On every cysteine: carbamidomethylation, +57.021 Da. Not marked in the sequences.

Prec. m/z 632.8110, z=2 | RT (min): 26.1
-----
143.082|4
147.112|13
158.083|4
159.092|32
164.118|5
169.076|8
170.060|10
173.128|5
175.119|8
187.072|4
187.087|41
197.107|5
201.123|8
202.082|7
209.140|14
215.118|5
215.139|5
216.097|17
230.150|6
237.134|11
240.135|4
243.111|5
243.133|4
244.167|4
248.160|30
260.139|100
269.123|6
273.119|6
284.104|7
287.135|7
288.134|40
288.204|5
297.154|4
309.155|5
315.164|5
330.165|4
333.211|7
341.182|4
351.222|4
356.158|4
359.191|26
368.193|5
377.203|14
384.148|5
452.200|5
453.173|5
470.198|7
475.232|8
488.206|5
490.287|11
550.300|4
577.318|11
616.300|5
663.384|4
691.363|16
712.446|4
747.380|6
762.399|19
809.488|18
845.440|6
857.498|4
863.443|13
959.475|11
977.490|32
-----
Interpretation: TWNTANSLETK
ID confidence: very high
Mods: none | Molecular formula: C54H85N15O20 | Mass error: -1.6 ppm | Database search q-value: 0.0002 | Protein: Mitochondrial outer membrane protein porin (MMYC01_203159, A0A175VWW7) | Cleavage: one end was not made by the enzyme | Order not fixed by the main ion series: T1-W2
Fragment assignments:
147.112,y1
159.092,Imm-W
173.128,internal-SL-CO
201.123,internal-SL
202.082,internal-NS
215.139,internal-LE-CO
216.097,internal-NT
230.150,y2-H2O
243.133,internal-LE
248.160,y2
260.139,a2
269.123,internal-NTA-H2O
273.119,internal-ANS
287.135,internal-NTA
288.134,b2
297.154,internal-NSL-H2O
315.164,internal-NSL
330.165,internal-SLE
359.191,y3-H2O
377.203,y3
490.287,y4
577.318,y5
691.363,y6
762.399,y7
845.440,y8-H2O
863.443,y8
959.475,y9-H2O
977.490,y9

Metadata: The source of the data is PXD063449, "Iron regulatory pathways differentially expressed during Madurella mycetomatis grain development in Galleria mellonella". The specimen is from Madurella mycetomatis. Sample details: strain: MM55; material: mycelia; treatment: iron limitation; time: 7 days; medium: iron-deplete yeast nitrogen base with glucose and glutamine, pH 6.5; extract: SDS lysate, FASP tryptic digest. The proteins had been digested by trypsin. Instrument and fragmentation method: Q Exactive, HCD.